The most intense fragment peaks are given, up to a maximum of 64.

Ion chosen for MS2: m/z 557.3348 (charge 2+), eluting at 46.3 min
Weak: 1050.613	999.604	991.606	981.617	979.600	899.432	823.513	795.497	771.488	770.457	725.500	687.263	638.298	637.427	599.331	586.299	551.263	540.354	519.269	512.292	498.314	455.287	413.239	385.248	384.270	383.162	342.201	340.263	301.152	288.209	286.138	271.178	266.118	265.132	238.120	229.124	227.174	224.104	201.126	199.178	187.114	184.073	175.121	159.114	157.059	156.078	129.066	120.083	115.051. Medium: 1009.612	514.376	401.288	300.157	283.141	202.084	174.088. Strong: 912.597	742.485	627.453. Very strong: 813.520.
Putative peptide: NSVADLLLLR [0.99]
PTMs: none
Theoretical neutral mass: 1112.6554 Da
Precursor mass error: -0.3 ppm
Share of listed intensity explained: 74%
Bond coverage: 8 of 9
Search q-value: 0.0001
Protein match: Alpha-1-acid glycoprotein (ORM1, P25227)
Residues: 114-123
Species: Oryctolagus cuniculus
Precursor neutral mass: 1112.655 Da
Stretches of unproven order: none
Annotated peaks: 174.088 a2; 175.121 y1; 184.073 b2-H2O; 202.084 b2; 271.178 y2-NH3; 283.141 b3-H2O; 300.157 ADL internal; 301.152 b3; 340.263 LLL internal; 342.201 DLL internal; 401.288 y3; 413.239 ADLL internal; 455.287 DLLL internal; 514.376 y4; 627.453 y5; 742.485 y6; 795.497 y7-H2O; 813.520 y7; 912.597 y8; 981.617 y9-H2O; 999.604 y9

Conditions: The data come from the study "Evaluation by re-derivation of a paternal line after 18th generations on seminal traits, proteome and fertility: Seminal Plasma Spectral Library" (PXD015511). Sample origin: Oryctolagus cuniculus. The sample: strain: paternal line R; material: seminal plasma; extract: 1D SDS-PAGE gel slices, in-gel trypsin digest. Protease used: trypsin. Measurements were performed with TripleTOF 5600 as the instrument.